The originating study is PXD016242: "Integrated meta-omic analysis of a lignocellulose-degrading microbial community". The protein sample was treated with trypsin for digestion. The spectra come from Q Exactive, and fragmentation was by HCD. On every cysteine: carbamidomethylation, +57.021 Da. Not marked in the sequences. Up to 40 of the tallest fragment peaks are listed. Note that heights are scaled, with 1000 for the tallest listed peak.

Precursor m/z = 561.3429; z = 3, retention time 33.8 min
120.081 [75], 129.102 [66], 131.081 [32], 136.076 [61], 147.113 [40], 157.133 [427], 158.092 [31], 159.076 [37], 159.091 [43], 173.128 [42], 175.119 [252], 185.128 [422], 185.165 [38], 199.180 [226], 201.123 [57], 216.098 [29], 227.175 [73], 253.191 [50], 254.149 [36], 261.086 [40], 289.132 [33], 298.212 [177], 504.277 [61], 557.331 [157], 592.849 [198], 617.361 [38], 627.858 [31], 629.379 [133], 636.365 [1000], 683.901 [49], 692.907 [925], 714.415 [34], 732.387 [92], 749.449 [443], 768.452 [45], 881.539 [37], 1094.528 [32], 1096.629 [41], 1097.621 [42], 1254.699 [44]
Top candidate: ALIISAGSALRPLLMR (0.90)
PTMs: none | Molecular formula: C75H136N22O19S | Precursor error: -0.2 ppm | Matched intensity: 87% | Cleavages seen: 7 of 15 | From protein: 6-hydroxymethylpterin diphosphokinase MptE-like domain-containing protein (Cthe_2233, A3DHK6) | Position in protein: 252-267 | Order not fixed by the main ion series: A1-L2, G7-R11, P12-M15
Labelled peaks:
175.119	y1
629.379	y5
557.331	y10^2+
592.849	y11^2+
636.365	y12^2+
692.907	y13^2+
749.449	y14^2+
185.128	b2
298.212	b3
158.092	y1-NH3
289.132	y2-NH3
768.452	y6-NH3
881.539	y7-NH3
1096.629	y10-NH3
1254.699	y12-NH3
627.858	y12-NH3^2+
683.901	y13-H2O^2+
157.133	a2
131.081	SA-CO internal
159.076	SA internal
173.128	IS-CO internal
199.180	LI-CO internal
201.123	IS internal
216.098	SAG internal
227.175	LI internal